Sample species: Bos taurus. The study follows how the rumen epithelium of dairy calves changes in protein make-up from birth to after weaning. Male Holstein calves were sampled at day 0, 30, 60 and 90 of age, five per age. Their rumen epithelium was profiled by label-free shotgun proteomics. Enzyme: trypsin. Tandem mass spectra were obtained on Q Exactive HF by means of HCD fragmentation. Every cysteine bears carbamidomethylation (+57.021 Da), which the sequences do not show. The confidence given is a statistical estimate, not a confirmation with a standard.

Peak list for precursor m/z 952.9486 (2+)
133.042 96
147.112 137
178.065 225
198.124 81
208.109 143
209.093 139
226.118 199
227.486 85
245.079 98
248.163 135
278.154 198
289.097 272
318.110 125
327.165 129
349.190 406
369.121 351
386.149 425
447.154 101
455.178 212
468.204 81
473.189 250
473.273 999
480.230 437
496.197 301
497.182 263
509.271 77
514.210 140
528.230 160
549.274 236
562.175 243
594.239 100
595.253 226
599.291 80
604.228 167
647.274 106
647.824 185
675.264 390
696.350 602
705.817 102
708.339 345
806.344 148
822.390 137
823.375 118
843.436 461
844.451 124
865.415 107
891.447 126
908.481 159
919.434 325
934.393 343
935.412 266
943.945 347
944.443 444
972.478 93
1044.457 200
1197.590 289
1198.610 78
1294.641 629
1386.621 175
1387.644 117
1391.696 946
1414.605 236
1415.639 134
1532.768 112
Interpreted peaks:
147.112	y1 +K
248.163	y2 +T
473.273	y4 +PQ
843.436	y7 +PCI
972.478	y8 +E
1197.590	y10 +PQ
1294.641	y11 +P
647.824	y11++
1391.696	y12 +P
696.350	y12++
226.118	b2 +QP
386.149	b3 +C
514.210	b4 +Q
208.109	b2-H2O
209.093	b2-NH3
369.121	b3-NH3
496.197	b4-H2O
497.182	b4-NH3
1044.457	b9-H2O
198.124	a2
943.945	precursor-H2O++
944.443	precursor-NH3++
289.097	internal CQ
327.165	internal PQT
133.042	imm(C(cam))
Best candidate: QPCQPPPQEPCIPQTK
Certainty: 0.99
Other candidates: none
Chemical formula: C81H129N23O26S2; Theoretical neutral mass: 1903.8921 Da; Share of listed intensity explained: 53%; Cleavages seen: 10 of 15; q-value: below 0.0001; Order not fixed by the main ion series: Q1-P2, P7-Q8, P10-I12, P13-Q14